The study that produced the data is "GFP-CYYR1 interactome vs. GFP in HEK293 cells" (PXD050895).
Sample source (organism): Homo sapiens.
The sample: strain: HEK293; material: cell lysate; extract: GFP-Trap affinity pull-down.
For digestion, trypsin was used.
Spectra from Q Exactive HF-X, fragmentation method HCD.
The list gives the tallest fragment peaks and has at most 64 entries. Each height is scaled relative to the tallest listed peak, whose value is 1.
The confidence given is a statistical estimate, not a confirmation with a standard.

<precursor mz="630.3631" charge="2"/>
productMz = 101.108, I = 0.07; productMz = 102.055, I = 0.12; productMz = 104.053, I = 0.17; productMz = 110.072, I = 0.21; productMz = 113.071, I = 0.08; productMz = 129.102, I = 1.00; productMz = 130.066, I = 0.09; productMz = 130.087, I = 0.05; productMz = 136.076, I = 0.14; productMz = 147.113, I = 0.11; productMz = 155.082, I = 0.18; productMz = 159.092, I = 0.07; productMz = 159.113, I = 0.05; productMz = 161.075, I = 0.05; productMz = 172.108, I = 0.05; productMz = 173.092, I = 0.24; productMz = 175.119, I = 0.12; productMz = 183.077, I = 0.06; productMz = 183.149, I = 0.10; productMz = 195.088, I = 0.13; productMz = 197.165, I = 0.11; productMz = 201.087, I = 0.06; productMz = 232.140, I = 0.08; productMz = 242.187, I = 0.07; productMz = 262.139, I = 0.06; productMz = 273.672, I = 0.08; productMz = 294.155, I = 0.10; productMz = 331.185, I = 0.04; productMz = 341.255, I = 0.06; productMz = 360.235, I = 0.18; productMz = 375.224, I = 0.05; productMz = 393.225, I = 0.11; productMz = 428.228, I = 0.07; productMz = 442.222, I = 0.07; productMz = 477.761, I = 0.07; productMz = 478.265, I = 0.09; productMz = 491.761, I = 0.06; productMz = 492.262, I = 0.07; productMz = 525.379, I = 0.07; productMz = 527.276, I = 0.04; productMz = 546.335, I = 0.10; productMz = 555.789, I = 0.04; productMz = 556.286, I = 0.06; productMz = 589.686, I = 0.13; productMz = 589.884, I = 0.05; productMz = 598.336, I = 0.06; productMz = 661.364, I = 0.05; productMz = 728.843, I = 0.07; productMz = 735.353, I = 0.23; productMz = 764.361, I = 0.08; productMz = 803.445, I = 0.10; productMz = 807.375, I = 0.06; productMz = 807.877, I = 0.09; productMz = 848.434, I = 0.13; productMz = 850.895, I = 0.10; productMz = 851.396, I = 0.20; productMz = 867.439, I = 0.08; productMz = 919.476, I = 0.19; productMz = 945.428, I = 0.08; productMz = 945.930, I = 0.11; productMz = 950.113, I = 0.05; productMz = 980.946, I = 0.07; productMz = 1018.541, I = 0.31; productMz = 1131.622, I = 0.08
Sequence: KIVAIGTSDLDK
Reliability: 99%
Mods: none
Explained intensity: 35%
Bonds covered: 8 of 11
Species: Homo sapiens
Residues whose order the peaks leave open: G6-D9
Peak annotations: 101.108 a1, 129.102 y1-H2O, 130.087 y1-NH3, 147.113 y1, 242.187 b2, 262.139 y2, 341.255 b3, 375.224 y3, 525.379 b5, 735.353 y7, 848.434 y8, 919.476 y9, 1018.541 y10, 1131.622 y11